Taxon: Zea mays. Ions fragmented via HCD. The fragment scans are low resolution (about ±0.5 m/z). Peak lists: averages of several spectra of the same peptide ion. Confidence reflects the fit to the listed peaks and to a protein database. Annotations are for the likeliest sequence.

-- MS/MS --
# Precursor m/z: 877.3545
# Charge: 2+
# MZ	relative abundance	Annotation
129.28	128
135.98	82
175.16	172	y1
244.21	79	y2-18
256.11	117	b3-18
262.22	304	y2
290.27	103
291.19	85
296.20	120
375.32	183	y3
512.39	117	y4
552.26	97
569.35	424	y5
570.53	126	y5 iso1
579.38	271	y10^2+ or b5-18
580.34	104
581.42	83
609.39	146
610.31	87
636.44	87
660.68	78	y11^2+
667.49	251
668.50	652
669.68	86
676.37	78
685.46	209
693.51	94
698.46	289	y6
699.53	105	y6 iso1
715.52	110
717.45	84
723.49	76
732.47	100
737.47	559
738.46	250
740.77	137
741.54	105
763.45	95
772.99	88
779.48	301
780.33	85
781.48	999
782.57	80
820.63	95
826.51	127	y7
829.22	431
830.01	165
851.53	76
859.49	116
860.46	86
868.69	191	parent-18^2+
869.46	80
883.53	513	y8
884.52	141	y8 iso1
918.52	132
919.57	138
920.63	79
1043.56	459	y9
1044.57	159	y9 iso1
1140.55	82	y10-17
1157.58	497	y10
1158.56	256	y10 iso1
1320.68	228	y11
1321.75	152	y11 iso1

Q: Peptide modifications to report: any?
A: Yes. Modification list: carbamidomethylation on C4 and carbamidomethylation on C7.

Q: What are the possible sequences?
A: GSEC(+57.02)YNC(+57.02)GQEGHISR
Assignment confidence: confident, 99%

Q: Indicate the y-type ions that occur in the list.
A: y1, y2, y3, y4, y5, y6, y7, y8, y9, y10 and y11.

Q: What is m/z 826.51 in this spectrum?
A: The m/z 826.51 peak is y7, meaning the last 7 residues (QEGHISR), charge 1+.